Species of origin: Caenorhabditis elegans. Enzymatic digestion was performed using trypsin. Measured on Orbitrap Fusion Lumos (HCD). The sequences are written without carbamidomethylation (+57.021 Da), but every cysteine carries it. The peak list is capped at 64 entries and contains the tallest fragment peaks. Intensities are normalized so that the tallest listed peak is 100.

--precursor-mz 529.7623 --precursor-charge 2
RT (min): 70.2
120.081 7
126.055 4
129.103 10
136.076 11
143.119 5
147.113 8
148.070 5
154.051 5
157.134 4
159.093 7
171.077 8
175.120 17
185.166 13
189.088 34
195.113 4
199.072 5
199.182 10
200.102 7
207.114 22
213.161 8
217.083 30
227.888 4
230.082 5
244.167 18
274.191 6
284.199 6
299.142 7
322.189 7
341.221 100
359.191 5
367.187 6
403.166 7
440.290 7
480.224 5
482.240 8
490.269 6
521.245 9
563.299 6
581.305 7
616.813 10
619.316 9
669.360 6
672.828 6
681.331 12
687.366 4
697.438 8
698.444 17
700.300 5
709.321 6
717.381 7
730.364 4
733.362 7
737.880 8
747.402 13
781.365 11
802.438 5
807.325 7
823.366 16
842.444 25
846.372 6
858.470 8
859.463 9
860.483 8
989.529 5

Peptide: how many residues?
Number of residues: 9.

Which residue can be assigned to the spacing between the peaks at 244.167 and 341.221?
For a gap of 97.054, the match is proline (P), with residue mass 97.053.

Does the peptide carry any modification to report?
No.

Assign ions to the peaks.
{"129.10": "y1-H2O", "147.11": "y1", "159.09": "immonium W", "189.09": "a2", "199.07": "b2-H2O", "217.08": "b2", "244.17": "y2", "341.22": "y3", "403.17": "internal TDW", "440.29": "y4", "700.30": "b6-H2O", "842.44": "y7"}

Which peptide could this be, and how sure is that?
SETDWVPPK - almost certain

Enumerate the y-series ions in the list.
y1, y2, y3, y4 and y7.

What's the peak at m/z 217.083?
The identity of the m/z 217.083 peak is b2: the first 2 residues (SE), charge 1+.

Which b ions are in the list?
b2.

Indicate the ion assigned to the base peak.
At m/z 341.221: y3, corresponding to the last 3 residues (PPK), charge 1+.